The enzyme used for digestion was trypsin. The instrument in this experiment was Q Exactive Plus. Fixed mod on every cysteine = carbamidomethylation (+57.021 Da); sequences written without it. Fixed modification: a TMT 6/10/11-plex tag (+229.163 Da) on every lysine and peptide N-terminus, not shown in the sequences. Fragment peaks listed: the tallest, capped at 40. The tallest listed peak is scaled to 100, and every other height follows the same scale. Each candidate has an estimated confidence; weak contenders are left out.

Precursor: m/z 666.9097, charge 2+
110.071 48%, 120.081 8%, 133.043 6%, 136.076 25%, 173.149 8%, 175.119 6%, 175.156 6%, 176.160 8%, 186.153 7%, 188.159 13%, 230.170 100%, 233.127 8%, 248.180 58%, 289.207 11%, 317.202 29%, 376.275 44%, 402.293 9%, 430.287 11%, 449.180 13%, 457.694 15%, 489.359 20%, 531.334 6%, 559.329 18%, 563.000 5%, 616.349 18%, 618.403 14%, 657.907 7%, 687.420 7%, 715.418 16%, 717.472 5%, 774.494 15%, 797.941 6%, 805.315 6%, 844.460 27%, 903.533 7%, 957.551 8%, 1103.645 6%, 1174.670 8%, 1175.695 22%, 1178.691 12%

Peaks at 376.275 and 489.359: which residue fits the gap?
That is a gap of 113.084, so it matches leucine or isoleucine (L/I) (residue mass 113.084).

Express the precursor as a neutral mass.
The value is 1331.805 Da, the product of (m/z − 1.00728) and 2.

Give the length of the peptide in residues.
8 residues.

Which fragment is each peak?
m/z 376.275: y1 +K
m/z 489.359: y2 +I
m/z 618.403: y3 +E
m/z 717.472: y4 +V
m/z 774.494: y5 +G
m/z 903.533: y6 +E
m/z 317.202: b1 +S
m/z 430.287: b2 +L
m/z 559.329: b3 +E
m/z 616.349: b4 +G
m/z 715.418: b5 +V
m/z 844.460: b6 +E
m/z 957.551: b7 +I
m/z 289.207: a1
m/z 402.293: a2
m/z 531.334: a3
m/z 687.420: a5
m/z 657.907: parent-H2O²⁺
m/z 230.170: cleaved tag

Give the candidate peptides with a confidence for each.
1. SLEGVEIK 99%

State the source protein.
Complement factor B (CFB, P81187), residues 38 to 45.

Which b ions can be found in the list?
b1, b2, b3, b4, b5, b6 and b7.